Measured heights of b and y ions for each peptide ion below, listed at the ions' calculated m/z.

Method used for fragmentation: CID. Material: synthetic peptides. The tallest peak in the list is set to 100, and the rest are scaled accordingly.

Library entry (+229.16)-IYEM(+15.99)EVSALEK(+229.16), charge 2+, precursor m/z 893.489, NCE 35
(343.254 | 37.89) (b(1))
(376.276 | 73.68) (y(1))
(502.795 | 2.11) (y(7)^2+)
(505.318 | 44.21) (y(2))
(506.318 | 29.47) (b(2))
(576.313 | 2.11) (y(8)^2+)
(618.402 | 34.74) (y(3))
(635.360 | 63.13) (b(3))
(640.834 | 3.16) (y(9)^2+)
(689.440 | 34.74) (y(4))
(722.366 | 6.32) (y(10)^2+)
(776.472 | 100.00) (y(5))
(782.396 | 21.06) (b(4))
(875.540 | 82.13) (y(6))
(911.438 | 27.37) (b(5))
(1004.583 | 21.06) (y(7))
(1010.507 | 38.94) (b(6))
(1097.539 | 13.68) (b(7))
(1151.618 | 35.79) (y(8))
(1168.576 | 22.11) (b(8))
(1280.661 | 24.21) (y(9))
(1281.660 | 31.57) (b(9))
(1410.702 | 63.13) (b(10))
(1443.724 | 70.51) (y(10))

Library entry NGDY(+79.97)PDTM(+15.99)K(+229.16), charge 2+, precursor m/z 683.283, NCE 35
(287.099 | 2.00) (b(3))
(370.197 | 1.00) (y(4)^2+)
(376.276 | 20.00) (y(1))
(418.723 | 33.01) (y(5)^2+)
(523.311 | 11.00) (y(2))
(530.128 | 45.00) (b(4))
(540.238 | 17.00) (y(6)^2+)
(597.751 | 11.00) (y(7)^2+)
(624.359 | 14.00) (y(3))
(626.262 | 23.00) (y(8)^2+)
(627.181 | 5.00) (b(5))
(739.386 | 4.00) (y(4))
(742.208 | 5.00) (b(6))
(836.439 | 100.00) (y(5))
(843.256 | 3.00) (b(7))
(990.291 | 4.00) (b(8))
(1079.468 | 6.00) (y(6))

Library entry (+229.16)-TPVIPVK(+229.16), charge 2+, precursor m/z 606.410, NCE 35
(331.218 | 56.98) (b(1))
(343.244 | 2.00) (y(4)^2+)
(376.276 | 18.01) (y(1))
(441.305 | 3.00) (y(6)^2+)
(475.344 | 2.00) (y(2))
(527.339 | 18.01) (b(3))
(572.397 | 93.02) (y(3))
(640.423 | 39.99) (b(4))
(685.481 | 13.00) (y(4))
(737.476 | 2.00) (b(5))
(784.549 | 1.00) (y(5))
(836.544 | 7.00) (b(6))
(881.602 | 100.00) (y(6))

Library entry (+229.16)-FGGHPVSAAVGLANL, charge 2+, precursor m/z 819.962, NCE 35
(456.250 | 4.35) (b(7)^2+)
(487.287 | 8.70) (y(5))
(491.282 | 10.87) (b(3))
(527.288 | 43.48) (b(9)^2+)
(574.825 | 6.52) (y(12)^2+)
(576.822 | 39.14) (b(10)^2+)
(586.356 | 10.87) (y(6))
(603.336 | 6.52) (y(13)^2+)
(605.333 | 100.00) (b(11)^2+)
(628.340 | 23.91) (b(4))
(631.846 | 10.87) (y(14)^2+)
(657.393 | 6.52) (y(7))
(661.875 | 63.04) (b(12)^2+)
(697.393 | 76.07) (b(13)^2+)
(725.393 | 15.22) (b(5))
(754.415 | 93.46) (b(14)^2+)
(824.462 | 4.35) (b(6))
(911.494 | 6.52) (b(7))
(914.531 | 4.35) (y(10))
(982.531 | 10.87) (b(8))
(1011.583 | 10.87) (y(11))
(1053.568 | 19.57) (b(9))
(1152.636 | 34.79) (b(10))
(1209.658 | 6.52) (b(11))
(1322.742 | 4.35) (b(12))
(1393.779 | 2.17) (b(13))

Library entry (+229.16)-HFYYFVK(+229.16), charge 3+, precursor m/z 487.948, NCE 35
(238.176 | 4.00) (y(2)^2+)
(257.652 | 2.00) (b(2)^2+)
(311.710 | 16.00) (y(3)^2+)
(339.184 | 33.01) (b(3)^2+)
(367.229 | 5.00) (b(1))
(376.276 | 100.00) (y(1))
(393.242 | 15.00) (y(4)^2+)
(420.716 | 96.00) (b(4)^2+)
(474.773 | 11.00) (y(5)^2+)
(475.344 | 93.99) (y(2))
(494.250 | 35.01) (b(5)^2+)
(514.298 | 15.00) (b(2))
(543.784 | 45.00) (b(6)^2+)
(548.307 | 2.00) (y(6)^2+)
(622.413 | 52.00) (y(3))
(677.361 | 42.99) (b(3))
(785.476 | 15.00) (y(4))
(840.424 | 34.01) (b(4))
(987.493 | 8.00) (b(5))

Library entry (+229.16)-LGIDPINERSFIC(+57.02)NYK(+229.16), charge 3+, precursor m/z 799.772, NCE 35
(343.254 | 3.53) (b(1))
(376.276 | 4.71) (y(1))
(400.276 | 2.35) (b(2))
(513.360 | 4.71) (b(3))
(539.339 | 2.35) (y(2))
(619.359 | 14.12) (b(9)^2+)
(628.387 | 81.15) (b(4))
(653.382 | 2.35) (y(3))
(658.853 | 8.23) (y(8)^2+)
(662.875 | 1.18) (b(10)^2+)
(723.374 | 2.35) (y(9)^2+)
(725.440 | 2.35) (b(5))
(736.409 | 1.18) (b(11)^2+)
(780.396 | 5.88) (y(10)^2+)
(792.951 | 2.35) (b(12)^2+)
(813.413 | 3.53) (y(4))
(838.524 | 2.35) (b(6))
(885.464 | 100.00) (y(12)^2+)
(926.497 | 2.35) (y(5))
(929.988 | 2.35) (b(14)^2+)
(942.977 | 3.53) (y(13)^2+)
(952.567 | 1.18) (b(7))
(999.519 | 1.18) (y(14)^2+)
(1011.519 | 2.35) (b(15)^2+)
(1028.030 | 10.59) (y(15)^2+)
(1073.565 | 1.18) (y(6))
(1081.609 | 3.53) (b(8))
(1160.597 | 2.35) (y(7))

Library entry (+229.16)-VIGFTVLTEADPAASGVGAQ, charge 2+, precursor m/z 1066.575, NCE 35
(329.239 | 2.00) (b(1))
(374.203 | 1.00) (y(4))
(431.225 | 11.00) (y(5))
(442.323 | 9.00) (b(2))
(499.344 | 3.00) (b(3))
(518.257 | 18.99) (y(6))
(589.294 | 12.00) (y(7))
(646.413 | 11.00) (b(4))
(747.460 | 12.00) (b(5))
(757.384 | 62.01) (y(9))
(846.529 | 34.01) (b(6))
(872.411 | 43.99) (y(10))
(943.448 | 26.00) (y(11))
(959.613 | 52.98) (b(7))
(1173.538 | 25.00) (y(13))
(1189.703 | 34.01) (b(9))
(1260.740 | 62.99) (b(10))
(1286.622 | 25.00) (y(14))
(1375.767 | 100.00) (b(11))
(1385.691 | 5.00) (y(15))
(1472.820 | 1.00) (b(12))
(1486.738 | 3.00) (y(16))
(1543.857 | 13.00) (b(13))
(1614.894 | 25.00) (b(14))
(1690.828 | 10.00) (y(18))
(1701.926 | 10.00) (b(15))
(1758.948 | 2.00) (b(16))
(1803.912 | 3.00) (y(19))
(1858.016 | 8.00) (b(17))
(1915.037 | 2.00) (b(18))

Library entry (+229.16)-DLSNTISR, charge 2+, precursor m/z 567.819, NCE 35
(175.119 | 18.01) (y(1))
(262.151 | 7.00) (y(2))
(345.197 | 75.98) (b(1))
(375.235 | 6.00) (y(3))
(458.281 | 31.01) (b(2))
(476.283 | 11.00) (y(4))
(545.313 | 71.00) (b(3))
(590.326 | 10.00) (y(5))
(659.356 | 45.00) (b(4))
(677.358 | 39.99) (y(6))
(760.404 | 87.01) (b(5))
(790.442 | 100.00) (y(7))
(873.488 | 48.00) (b(6))
(960.520 | 43.99) (b(7))

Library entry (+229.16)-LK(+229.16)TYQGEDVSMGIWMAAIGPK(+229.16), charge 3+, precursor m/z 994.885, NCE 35
(343.254 | 5.13) (b(1))
(376.276 | 20.51) (y(1))
(458.778 | 2.56) (y(7)^2+)
(473.328 | 29.49) (y(2))
(482.815 | 1.28) (b(4)^2+)
(530.350 | 55.13) (y(3))
(546.845 | 2.56) (b(5)^2+)
(575.355 | 2.56) (b(6)^2+)
(639.877 | 3.85) (b(7)^2+)
(643.434 | 21.79) (y(4))
(697.390 | 11.54) (b(8)^2+)
(700.512 | 3.85) (b(2))
(702.391 | 1.28) (y(11)^2+)
(714.471 | 19.23) (y(5))
(745.907 | 2.56) (y(12)^2+)
(746.924 | 10.25) (b(9)^2+)
(785.508 | 21.79) (y(6))
(790.440 | 14.10) (b(10)^2+)
(801.560 | 2.56) (b(3))
(852.954 | 2.56) (y(14)^2+)
(855.960 | 12.82) (b(11)^2+)
(884.471 | 52.59) (b(12)^2+)
(916.549 | 14.10) (y(7))
(917.476 | 12.82) (y(15)^2+)
(941.013 | 70.51) (b(13)^2+)
(945.986 | 8.97) (y(16)^2+)
(964.623 | 17.94) (b(4))
(1010.016 | 2.56) (y(17)^2+)
(1034.053 | 42.31) (b(14)^2+)
(1091.547 | 3.85) (y(18)^2+)
(1092.682 | 3.85) (b(5))
(1099.573 | 46.14) (b(15)^2+)
(1102.628 | 23.07) (y(8))
(1135.092 | 65.38) (b(16)^2+)
(1142.071 | 3.85) (y(19)^2+)
(1149.703 | 2.56) (b(6))
(1170.610 | 100.00) (b(17)^2+)
(1215.712 | 5.13) (y(9))
(1227.152 | 92.29) (b(18)^2+)
(1255.663 | 69.24) (b(19)^2+)
(1272.734 | 6.41) (y(10))
(1278.746 | 2.56) (b(7))
(1304.189 | 6.41) (b(20)^2+)
(1320.700 | 23.07) (y(20)^2+)
(1393.773 | 7.69) (b(8))
(1403.774 | 7.69) (y(11))
(1492.841 | 2.56) (b(9))
(1710.914 | 2.56) (b(11))
(1767.935 | 1.28) (b(12))
(1833.944 | 2.56) (y(15))
(1881.019 | 2.56) (b(13))

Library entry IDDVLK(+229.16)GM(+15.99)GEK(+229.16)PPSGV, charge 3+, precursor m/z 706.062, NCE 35
(344.145 | 2.00) (b(3))
(359.193 | 2.00) (y(4))
(443.214 | 4.00) (b(4))
(456.245 | 45.00) (y(5))
(457.281 | 16.00) (b(6)^2+)
(471.777 | 2.00) (y(7)^2+)
(485.792 | 1.00) (b(7)^2+)
(500.287 | 3.00) (y(8)^2+)
(556.298 | 2.00) (b(5))
(559.310 | 7.00) (b(8)^2+)
(573.805 | 3.00) (y(9)^2+)
(587.821 | 2.00) (b(9)^2+)
(602.316 | 6.00) (y(10)^2+)
(652.342 | 7.00) (b(10)^2+)
(780.945 | 17.00) (y(11)^2+)
(813.503 | 8.00) (y(6))
(830.971 | 100.00) (b(11)^2+)
(837.487 | 13.00) (y(12)^2+)
(879.497 | 3.00) (b(12)^2+)
(887.021 | 2.00) (y(13)^2+)
(913.556 | 5.00) (b(6))
(942.546 | 2.00) (y(7))
(944.534 | 3.00) (y(14)^2+)
(971.540 | 1.00) (b(14)^2+)
(999.567 | 9.00) (y(8))
(1002.048 | 2.00) (y(15)^2+)
(1203.624 | 4.00) (y(10))

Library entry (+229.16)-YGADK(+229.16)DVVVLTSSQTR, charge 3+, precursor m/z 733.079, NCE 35
(393.234 | 4.00) (b(1))
(450.255 | 2.00) (b(2))
(491.257 | 2.00) (y(4))
(497.292 | 3.00) (b(5)^2+)
(521.292 | 2.00) (b(3))
(554.806 | 100.00) (b(6)^2+)
(578.289 | 5.00) (y(5))
(604.340 | 20.00) (b(7)^2+)
(636.319 | 34.01) (b(4))
(653.874 | 43.99) (b(8)^2+)
(679.337 | 12.00) (y(6))
(703.408 | 20.00) (b(9)^2+)
(759.950 | 12.00) (b(10)^2+)
(781.459 | 33.01) (y(12)^2+)
(792.421 | 15.00) (y(7))
(810.474 | 5.00) (b(11)^2+)
(838.973 | 2.00) (y(13)^2+)
(853.990 | 2.00) (b(12)^2+)
(874.491 | 3.00) (y(14)^2+)
(891.489 | 18.01) (y(8))
(897.506 | 1.00) (b(13)^2+)
(903.002 | 14.00) (y(15)^2+)
(961.535 | 2.00) (b(14)^2+)
(990.558 | 14.00) (y(9))
(1012.059 | 9.00) (b(15)^2+)
(1089.626 | 26.00) (y(10))
(1204.653 | 2.00) (y(11))
(1306.741 | 1.00) (b(8))
(1405.809 | 1.00) (b(9))

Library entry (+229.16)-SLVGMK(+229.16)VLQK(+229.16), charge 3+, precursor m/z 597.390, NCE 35
(317.202 | 20.00) (b(1))
(358.747 | 3.00) (y(4)^2+)
(376.276 | 40.99) (y(1))
(430.286 | 27.00) (b(2))
(504.334 | 38.99) (y(2))
(529.355 | 37.01) (b(3))
(537.376 | 26.00) (y(5)^2+)
(537.841 | 100.00) (b(6)^2+)
(586.376 | 20.00) (b(4))
(587.375 | 87.01) (b(7)^2+)
(602.896 | 8.00) (y(6)^2+)
(617.418 | 49.00) (y(3))
(631.407 | 62.01) (y(7)^2+)
(643.917 | 64.01) (b(8)^2+)
(680.941 | 58.01) (y(8)^2+)
(707.946 | 66.02) (b(9)^2+)
(716.487 | 52.00) (y(4))
(717.417 | 36.01) (b(5))
(737.483 | 48.00) (y(9)^2+)
(1073.745 | 2.00) (y(5))
(1074.675 | 2.00) (b(6))
(1173.743 | 2.00) (b(7))
(1204.785 | 2.00) (y(6))
(1261.807 | 3.00) (y(7))
(1286.827 | 1.00) (b(8))

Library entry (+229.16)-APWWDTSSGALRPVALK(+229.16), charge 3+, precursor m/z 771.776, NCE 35
(301.207 | 23.00) (b(1))
(376.276 | 8.00) (y(1))
(378.763 | 1.00) (y(5)^2+)
(398.260 | 1.00) (b(2))
(456.813 | 2.00) (y(6)^2+)
(489.360 | 10.00) (y(2))
(548.874 | 2.00) (y(8)^2+)
(560.397 | 9.00) (y(3))
(577.385 | 3.00) (y(9)^2+)
(584.339 | 6.00) (b(3))
(620.901 | 3.00) (y(10)^2+)
(659.465 | 8.00) (y(4))
(756.518 | 35.01) (y(5))
(779.404 | 8.00) (b(12)^2+)
(827.931 | 1.00) (b(13)^2+)
(865.494 | 16.00) (y(14)^2+)
(877.465 | 2.00) (b(14)^2+)
(885.446 | 41.99) (b(5))
(912.619 | 3.00) (y(6))
(958.533 | 6.00) (y(15)^2+)
(969.525 | 4.00) (b(16)^2+)
(986.493 | 3.00) (b(6))
(1007.060 | 100.00) (y(16)^2+)
(1025.703 | 1.00) (y(7))
(1073.525 | 2.00) (b(7))
(1153.762 | 1.00) (y(9))
(1160.557 | 2.00) (b(8))
(1217.579 | 1.00) (b(9))
(1240.794 | 1.00) (y(10))
(1288.616 | 3.00) (b(10))
(1401.700 | 2.00) (b(11))
(1428.874 | 2.00) (y(12))
(1543.901 | 1.00) (y(13))

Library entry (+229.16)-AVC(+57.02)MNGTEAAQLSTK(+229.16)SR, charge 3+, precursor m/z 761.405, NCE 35
(262.151 | 2.94) (y(2))
(301.207 | 38.23) (b(1))
(400.276 | 35.30) (b(2))
(404.248 | 5.88) (y(5)^2+)
(460.790 | 14.71) (y(6)^2+)
(524.819 | 20.59) (y(7)^2+)
(560.306 | 79.39) (b(3))
(595.856 | 79.39) (y(9)^2+)
(619.409 | 14.71) (y(3))
(660.378 | 17.65) (y(10)^2+)
(691.347 | 35.30) (b(4))
(710.901 | 11.77) (y(11)^2+)
(720.457 | 26.46) (y(4))
(739.412 | 91.16) (y(12)^2+)
(796.434 | 17.65) (y(13)^2+)
(805.390 | 32.35) (b(5))
(807.489 | 73.54) (y(5))
(862.411 | 64.70) (b(6))
(920.573 | 52.93) (y(6))
(941.969 | 100.00) (y(15)^2+)
(963.459 | 20.59) (b(7))
(991.503 | 91.16) (y(16)^2+)
(1011.032 | 11.77) (b(15)^2+)
(1048.631 | 38.23) (y(7))
(1054.548 | 88.23) (b(16)^2+)
(1092.502 | 41.19) (b(8))
(1119.668 | 26.46) (y(8))
(1163.539 | 20.59) (b(9))
(1190.705 | 17.65) (y(9))
(1234.576 | 17.65) (b(10))
(1319.748 | 8.83) (y(10))
(1362.634 | 8.83) (b(11))
(1475.718 | 2.94) (b(12))
(1477.817 | 5.88) (y(12))